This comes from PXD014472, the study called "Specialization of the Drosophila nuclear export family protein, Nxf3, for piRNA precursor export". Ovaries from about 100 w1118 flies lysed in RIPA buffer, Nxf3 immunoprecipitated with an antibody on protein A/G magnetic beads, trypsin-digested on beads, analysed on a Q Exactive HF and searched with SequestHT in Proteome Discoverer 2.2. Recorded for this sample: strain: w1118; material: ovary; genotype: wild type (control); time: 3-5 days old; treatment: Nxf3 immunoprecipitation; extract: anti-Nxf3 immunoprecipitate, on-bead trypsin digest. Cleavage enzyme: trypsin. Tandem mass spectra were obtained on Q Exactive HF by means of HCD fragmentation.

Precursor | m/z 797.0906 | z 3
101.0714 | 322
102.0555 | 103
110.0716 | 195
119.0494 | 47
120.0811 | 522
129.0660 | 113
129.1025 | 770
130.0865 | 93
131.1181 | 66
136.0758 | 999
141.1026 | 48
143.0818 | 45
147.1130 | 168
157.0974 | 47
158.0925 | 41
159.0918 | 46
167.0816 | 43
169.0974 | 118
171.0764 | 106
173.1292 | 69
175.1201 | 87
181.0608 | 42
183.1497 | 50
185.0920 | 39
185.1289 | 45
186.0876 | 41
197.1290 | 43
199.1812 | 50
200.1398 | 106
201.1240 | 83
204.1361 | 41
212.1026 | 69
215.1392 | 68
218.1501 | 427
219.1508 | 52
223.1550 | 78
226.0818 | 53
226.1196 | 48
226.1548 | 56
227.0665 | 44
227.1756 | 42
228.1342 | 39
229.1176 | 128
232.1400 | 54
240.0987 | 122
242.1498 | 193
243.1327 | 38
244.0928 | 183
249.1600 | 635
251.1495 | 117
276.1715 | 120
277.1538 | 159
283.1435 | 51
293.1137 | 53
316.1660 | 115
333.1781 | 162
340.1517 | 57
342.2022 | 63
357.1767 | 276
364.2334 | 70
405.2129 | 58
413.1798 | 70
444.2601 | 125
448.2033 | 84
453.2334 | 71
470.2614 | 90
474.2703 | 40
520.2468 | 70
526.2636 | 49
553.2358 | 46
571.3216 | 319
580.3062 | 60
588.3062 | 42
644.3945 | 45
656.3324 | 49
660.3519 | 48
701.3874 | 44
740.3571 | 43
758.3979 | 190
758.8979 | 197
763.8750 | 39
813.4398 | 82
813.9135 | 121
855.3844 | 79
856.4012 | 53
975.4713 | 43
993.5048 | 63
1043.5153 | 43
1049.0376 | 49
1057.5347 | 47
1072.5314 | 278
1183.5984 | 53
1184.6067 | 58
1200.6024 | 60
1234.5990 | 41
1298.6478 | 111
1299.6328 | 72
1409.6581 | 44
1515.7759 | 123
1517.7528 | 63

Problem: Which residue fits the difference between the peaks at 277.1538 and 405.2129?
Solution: Delta = 128.0591; match: glutamine (Q) (residue mass 128.0586).

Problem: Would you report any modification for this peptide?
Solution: Yes. Modification list: deamidation on N18.

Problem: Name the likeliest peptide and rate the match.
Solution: YLQDLLQPAFKPWELVDN(deam)AK
Posterior probability: 99%
Other possibilities: nothing close

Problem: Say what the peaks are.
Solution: 136.08 = immonium Y | 129.10 = y1-H2O | 249.16 = a2 | 120.08 = immonium F | 218.15 = y2 | 101.07 = immonium Q | 1072.53 = y9 | 357.18 = internal-LQD | 758.90 = y13²⁺ 13C | 758.40 = y13²⁺ | 147.11 = y1 | 333.18 = y3 | 277.15 = b2 | 444.26 = internal-PAFK | 1515.78 = y13 | 813.91 = y14-NH3²⁺ | 316.17 = internal-PAF | 200.14 = y2-H2O | 102.06 = immonium E | 130.09 = y1-NH3 | 470.26 = internal-LQDL | 448.20 = y4 | 201.12 = y2-NH3 | 413.18 = internal-PWE | 520.25 = b4 | 342.20 = internal-DLL | 1200.60 = y10 | 405.21 = b3 | 1184.61 = y10-NH3 13C | 1183.60 = y10-NH3 | 219.15 = y2 13C | 526.26 = internal-PWEL | 660.35 = y6 | 159.09 = immonium W | 975.47 = y8 | 740.36 = internal-PWELVD

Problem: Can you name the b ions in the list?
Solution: b2, b3 and b4.